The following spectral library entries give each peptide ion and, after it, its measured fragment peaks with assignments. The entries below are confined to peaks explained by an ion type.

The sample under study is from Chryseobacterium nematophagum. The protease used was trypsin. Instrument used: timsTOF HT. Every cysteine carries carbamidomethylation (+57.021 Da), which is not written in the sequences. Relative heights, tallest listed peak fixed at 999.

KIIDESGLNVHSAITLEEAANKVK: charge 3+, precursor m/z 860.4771
470.300, 94 = b4
603.824, 97 = b11++
673.856, 124 = b13-H2O++
674.353, 754 = b13-NH3++
678.385, 97 = y13-H2O++
759.440, 118 = y7
805.441, 140 = y15++
854.468, 308 = prec-H2O+++
888.483, 145 = y8
970.526, 110 = b9
1069.587, 138 = b10
1102.609, 198 = y10
1103.570, 741 = b21++
1293.686, 323 = b12
1364.715, 272 = b13
1449.812, 93 = a14
1477.802, 346 = b14
1510.818, 112 = y14
1578.852, 156 = b15
1691.937, 110 = b16
1820.975, 99 = b17
1981.073, 161 = y19
2092.092, 111 = b20
2110.119, 202 = y20
2225.141, 310 = y21
2338.224, 999 = y22
2433.300, 221 = b23
2451.311, 337 = y23
Assignment confidence: 99%

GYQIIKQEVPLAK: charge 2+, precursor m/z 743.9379
331.233, 13 = y3
349.154, 97 = b3
428.287, 167 = y4
462.236, 93 = b4
485.271, 25 = int(KQEV)
527.357, 27 = y5
575.319, 42 = b5
633.891, 28 = y11++
656.398, 42 = y6
734.929, 21 = prec-H2O++
766.449, 16 = y7-H2O
767.431, 15 = y7-NH3
784.457, 63 = y7
831.475, 12 = b7
912.553, 118 = y8
960.515, 54 = b8
1025.632, 88 = y9
1059.585, 94 = b9
1138.719, 28 = y10
1248.764, 27 = y11-H2O
1429.843, 27 = y12
1486.865, 999 = prec
Assignment confidence: 99%